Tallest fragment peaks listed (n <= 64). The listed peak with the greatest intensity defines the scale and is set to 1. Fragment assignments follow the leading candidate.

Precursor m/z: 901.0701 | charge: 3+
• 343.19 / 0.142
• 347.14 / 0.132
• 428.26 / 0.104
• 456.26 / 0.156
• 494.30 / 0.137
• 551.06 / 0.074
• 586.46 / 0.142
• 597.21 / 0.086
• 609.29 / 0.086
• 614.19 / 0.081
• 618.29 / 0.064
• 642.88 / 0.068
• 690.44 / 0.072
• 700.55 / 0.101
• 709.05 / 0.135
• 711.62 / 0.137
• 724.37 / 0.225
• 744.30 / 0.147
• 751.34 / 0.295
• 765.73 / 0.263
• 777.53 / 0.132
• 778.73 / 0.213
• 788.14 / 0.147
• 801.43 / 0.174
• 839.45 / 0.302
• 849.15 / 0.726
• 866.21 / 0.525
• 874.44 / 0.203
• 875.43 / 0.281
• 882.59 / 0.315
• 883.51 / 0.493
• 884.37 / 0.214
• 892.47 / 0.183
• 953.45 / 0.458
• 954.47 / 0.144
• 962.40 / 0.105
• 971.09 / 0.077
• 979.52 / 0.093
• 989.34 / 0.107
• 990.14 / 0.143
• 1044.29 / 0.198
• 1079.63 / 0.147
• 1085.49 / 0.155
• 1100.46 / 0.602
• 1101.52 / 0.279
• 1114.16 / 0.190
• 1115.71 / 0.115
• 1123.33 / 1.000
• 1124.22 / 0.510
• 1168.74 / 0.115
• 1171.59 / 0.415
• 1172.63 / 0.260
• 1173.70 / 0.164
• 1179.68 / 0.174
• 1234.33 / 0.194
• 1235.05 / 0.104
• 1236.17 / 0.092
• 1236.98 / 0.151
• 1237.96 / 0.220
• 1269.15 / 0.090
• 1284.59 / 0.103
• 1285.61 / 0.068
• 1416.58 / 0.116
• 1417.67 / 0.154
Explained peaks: y3 at 347.14, y4 at 494.30, y5 at 609.29, y6 at 724.37, y7 at 839.45, y8 at 953.45, y9 at 1100.46, y9++ at 551.06, y10 at 1171.59, y10++ at 586.46, y11 at 1284.59, y12++ at 700.55, y17++ at 979.52, y18++ at 1044.29, y19++ at 1079.63, y20++ at 1123.33, y21++ at 1179.68, y22++ at 1236.98, b3 at 343.19, b4 at 456.26, b10 at 1085.49, b13 at 1416.58, b13++ at 709.05, b14++ at 765.73, b16++ at 874.44, b22++ at 1234.33, y18-H2O+++ at 690.44, y20-H2O++ at 1114.16, b21-H2O++ at 1168.74, a4 at 428.26, y8 13C at 954.47, y9 13C at 1101.52, y11 13C at 1285.61
Peptide: INN(deam)ISAEDRADTDLAM(ox)NDDDFLSK picked at isotope +1 [leaning, 65%]; else IN(deam)NISAEDRADTDLAM(ox)NDDDFLSK picked at isotope +1 [doubtful, 25%]
Measured neutral mass: 2700.188 Da (M+1 peak)

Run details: Sample organism: Saccharomyces cerevisiae. Protease: trypsin. Acquisition instrument: Orbitrap Fusion. Fragment tolerance: 0.5 m/z.